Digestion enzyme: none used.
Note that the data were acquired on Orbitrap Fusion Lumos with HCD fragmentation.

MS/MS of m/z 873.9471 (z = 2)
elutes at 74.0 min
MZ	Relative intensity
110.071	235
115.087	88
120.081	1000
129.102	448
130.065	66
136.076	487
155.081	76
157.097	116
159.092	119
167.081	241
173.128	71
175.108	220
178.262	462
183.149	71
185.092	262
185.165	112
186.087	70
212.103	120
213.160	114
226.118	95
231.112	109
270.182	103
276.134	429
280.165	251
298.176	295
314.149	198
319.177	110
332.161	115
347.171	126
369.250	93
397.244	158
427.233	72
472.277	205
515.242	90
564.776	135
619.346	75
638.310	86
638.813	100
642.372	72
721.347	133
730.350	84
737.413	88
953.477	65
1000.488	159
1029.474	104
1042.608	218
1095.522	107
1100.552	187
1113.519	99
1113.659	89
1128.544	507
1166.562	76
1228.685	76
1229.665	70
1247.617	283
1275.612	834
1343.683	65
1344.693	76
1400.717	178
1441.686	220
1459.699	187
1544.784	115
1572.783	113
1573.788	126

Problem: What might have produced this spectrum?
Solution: AGFAGDDAPRAVFPSIVG
P(correct): 99%
Could also be: nothing close

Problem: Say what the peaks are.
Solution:
- 120.081: F immonium
- 157.097: y2-H2O
- 167.081: internal-PS-H2O
- 175.108: y2
- 185.092: internal-PS
- 185.165: internal-IV-CO
- 213.160: internal-IV
- 270.182: y3-H2O
- 276.134: b3
- 280.165: internal-PSI-H2O
- 298.176: internal-PSI
- 314.149: internal-FPS-H2O
- 319.177: a4
- 332.161: internal-FPS
- 347.171: b4
- 397.244: internal-PSIV
- 472.277: y5
- 515.242: b11++
- 564.776: b12++
- 619.346: y6
- 638.310: b13++
- 638.813: b13++ iso1
- 721.347: b15-H2O++
- 730.350: b15++
- 1029.474: b11
- 1042.608: y10
- 1100.552: a12
- 1128.544: b12
- 1247.617: a13
- 1275.612: b13
- 1400.717: y14
- 1441.686: b15-H2O
- 1459.699: b15
- 1544.784: a16
- 1572.783: b16
- 1573.788: b16 iso1

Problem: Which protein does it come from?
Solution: Actin, cytoplasmic 2 (ACTG1, P63261), residues 19 to 36 (not unique: other genes encoding it, 9).

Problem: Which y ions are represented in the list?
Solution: y2, y5, y6, y10 and y14.